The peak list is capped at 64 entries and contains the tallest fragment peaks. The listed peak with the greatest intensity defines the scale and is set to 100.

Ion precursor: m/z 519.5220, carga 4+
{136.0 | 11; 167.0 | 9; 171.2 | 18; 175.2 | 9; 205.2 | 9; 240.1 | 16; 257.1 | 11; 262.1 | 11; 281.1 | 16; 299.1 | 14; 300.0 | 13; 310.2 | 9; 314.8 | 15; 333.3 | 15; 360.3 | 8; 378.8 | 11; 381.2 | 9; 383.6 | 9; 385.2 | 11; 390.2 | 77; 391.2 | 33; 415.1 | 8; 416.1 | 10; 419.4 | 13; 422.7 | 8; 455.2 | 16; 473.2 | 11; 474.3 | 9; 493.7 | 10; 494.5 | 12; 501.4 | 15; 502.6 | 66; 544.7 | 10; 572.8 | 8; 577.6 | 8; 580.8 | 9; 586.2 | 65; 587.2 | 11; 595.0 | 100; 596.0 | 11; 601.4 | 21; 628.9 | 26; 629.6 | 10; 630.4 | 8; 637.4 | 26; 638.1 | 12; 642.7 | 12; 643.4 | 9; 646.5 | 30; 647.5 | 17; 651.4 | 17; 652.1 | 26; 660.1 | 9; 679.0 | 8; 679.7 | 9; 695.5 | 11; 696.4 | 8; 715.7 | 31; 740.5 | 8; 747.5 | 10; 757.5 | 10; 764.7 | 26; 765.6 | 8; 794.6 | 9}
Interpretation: RIDFGGTKEPSIQQQGASR (firm)
Modified residues: none; Monoisotopic mass: 2074.0556 Da; Precursor mass error: +1.6 ppm; Bonds covered: 9 of 18; Protein: Protein translocase subunit SecD (secD, A0A1S1P3C0); Position in protein: 180-198; Precursor neutral mass: 2074.059 Da; Order not fixed by the main ion series: R1-D3, F4-T7, K8-E9, P10-S11
Fragment assignments:
{136.0 | 11 (unknown); 167.0 | 9 (unknown); 171.2 | 18 (unknown); 175.2 | 9 (y1); 205.2 | 9 (unknown); 240.1 | 16 (unknown); 257.1 | 11 (unknown); 262.1 | 11 (y2); 281.1 | 16 (unknown); 299.1 | 14 (unknown); 300.0 | 13 (unknown); 310.2 | 9 (unknown); 314.8 | 15 (unknown); 333.3 | 15 (y3); 360.3 | 8 (unknown); 378.8 | 11 (unknown); 381.2 | 9 (unknown); 383.6 | 9 (unknown); 385.2 | 11 (b3); 390.2 | 77 (y4); 391.2 | 33 (unknown); 415.1 | 8 (unknown); 416.1 | 10 (unknown); 419.4 | 13 (unknown); 422.7 | 8 (unknown); 455.2 | 16 (unknown); 473.2 | 11 (unknown); 474.3 | 9 (unknown); 493.7 | 10 (unknown); 494.5 | 12 (unknown); 501.4 | 15 (unknown); 502.6 | 66 (b9 2+); 544.7 | 10 (unknown); 572.8 | 8 (unknown); 577.6 | 8 (unknown); 580.8 | 9 (unknown); 586.2 | 65 (b11-H2O 2+); 587.2 | 11 (unknown); 595.0 | 100 (b11 2+); 596.0 | 11 (unknown); 601.4 | 21 (unknown); 628.9 | 26 (unknown); 629.6 | 10 (unknown); 630.4 | 8 (unknown); 637.4 | 26 (unknown); 638.1 | 12 (unknown); 642.7 | 12 (unknown); 643.4 | 9 (unknown); 646.5 | 30 (y6 or b6); 647.5 | 17 (unknown); 651.4 | 17 (b12 2+); 652.1 | 26 (unknown); 660.1 | 9 (unknown); 679.0 | 8 (unknown); 679.7 | 9 (unknown); 695.5 | 11 (unknown); 696.4 | 8 (unknown); 715.7 | 31 (y13 2+ or b13 2+); 740.5 | 8 (unknown); 747.5 | 10 (b7); 757.5 | 10 (unknown); 764.7 | 26 (unknown); 765.6 | 8 (unknown); 794.6 | 9 (unknown)}

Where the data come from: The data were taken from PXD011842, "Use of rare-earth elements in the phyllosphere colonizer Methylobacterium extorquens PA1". This sample is of Methylorubrum extorquens PA1 origin. Experimental condition: strain: PA1; material: bacterial cells. Peptides were generated by digestion with trypsin. The measurements used Orbitrap Fusion as the mass spectrometer and HCD for fragmentation. Expect fragment mass errors of up to 0.5 m/z.